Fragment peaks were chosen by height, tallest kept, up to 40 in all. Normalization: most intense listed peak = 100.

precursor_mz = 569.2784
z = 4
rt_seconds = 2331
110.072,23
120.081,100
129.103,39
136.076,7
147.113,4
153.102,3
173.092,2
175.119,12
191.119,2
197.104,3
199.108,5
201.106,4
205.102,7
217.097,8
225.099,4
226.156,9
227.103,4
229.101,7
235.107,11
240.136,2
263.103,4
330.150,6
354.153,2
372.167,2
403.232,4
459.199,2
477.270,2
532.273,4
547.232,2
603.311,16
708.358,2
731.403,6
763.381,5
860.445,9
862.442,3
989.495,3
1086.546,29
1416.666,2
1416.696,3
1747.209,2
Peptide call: FDFSHPKPMTPEEKAEVER
Estimated probability: 0.99
Modifications: none
Elemental formula: C101H152N26O32S
Explained intensity: 74%
Cleavages seen: 10 of 18
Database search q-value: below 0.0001
Protein: Alanine--tRNA ligase (alaS, A0A0B7GYM9)
Fragment assignments:
y1	175.12
y3	403.23
y4	532.27
y5	603.31
y6	731.40
y7	860.45
y8	989.50
y9	1086.55
y12++	708.36
b2	263.10
y13-H2O++	763.38
a2	235.11
int(SH-CO)	197.10
int(TP)	199.11
int(PM-CO)	201.11
int(SH)	225.10
int(PK)	226.16
int(PE)	227.10
int(PM)	229.10
int(PMT)	330.15
int(FSH)	372.17
imm H	110.07
imm F	120.08

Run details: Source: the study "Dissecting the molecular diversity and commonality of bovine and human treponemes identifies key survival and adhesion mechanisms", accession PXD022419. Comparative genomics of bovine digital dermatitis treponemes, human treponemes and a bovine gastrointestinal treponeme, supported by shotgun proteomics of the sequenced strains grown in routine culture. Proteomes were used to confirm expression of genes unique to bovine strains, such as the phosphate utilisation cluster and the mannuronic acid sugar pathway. Sample details: material: cell pellet. Digestion was done with trypsin. Instrument of acquisition: Q Exactive.